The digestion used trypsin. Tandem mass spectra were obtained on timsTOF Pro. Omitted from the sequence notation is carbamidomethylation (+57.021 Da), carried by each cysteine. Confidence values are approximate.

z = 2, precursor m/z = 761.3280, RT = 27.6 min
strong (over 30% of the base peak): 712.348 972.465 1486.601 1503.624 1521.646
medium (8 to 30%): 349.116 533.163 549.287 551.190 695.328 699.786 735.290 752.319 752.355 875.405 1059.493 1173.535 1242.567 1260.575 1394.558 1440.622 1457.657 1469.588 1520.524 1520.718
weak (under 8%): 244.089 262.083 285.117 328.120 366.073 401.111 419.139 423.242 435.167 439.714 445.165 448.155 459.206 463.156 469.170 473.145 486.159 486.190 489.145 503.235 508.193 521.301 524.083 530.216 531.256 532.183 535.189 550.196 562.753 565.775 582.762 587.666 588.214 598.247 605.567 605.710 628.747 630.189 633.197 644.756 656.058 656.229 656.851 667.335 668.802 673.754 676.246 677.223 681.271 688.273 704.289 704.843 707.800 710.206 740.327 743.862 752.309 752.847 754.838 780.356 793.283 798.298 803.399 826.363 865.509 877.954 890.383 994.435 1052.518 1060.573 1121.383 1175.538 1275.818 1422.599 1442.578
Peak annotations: 549.287 [y5], 712.348 [y6 +Y], 875.405 [y7 +Y], 972.465 [y8 +P], 1059.493 [y9 +S], 1173.535 [y10 +N], 1260.575 [y11 +S], 262.083 [b2 +M[+15.9949]N], 349.116 [b3 +S], 463.156 [b4 +N], 550.196 [b5 +S], 695.328 [y6-NH3], 1242.567 [y11-H2O], 285.117 [b3-CH4SO], 486.190 [b5-CH4SO], 532.183 [b5-H2O], 533.163 [b5-NH3], 793.283 [b7-NH3], 435.167 [a4], 752.319 [prec-H2O²⁺], 1521.646 [prec]
Proposed sequence: M[+15.9949]NSNSPYYSDSLK
Est. probability: 99%
Elemental formula: C64H96N16O25S | Calculated mass: 1520.6453 Da | Cleavages seen: 7 of 12 | Protein match: Ig-like domain-containing protein (A0A674EI98) | Neutral mass: 1520.641 Da | Residues the ladder does not order: M1-N2, S9-K13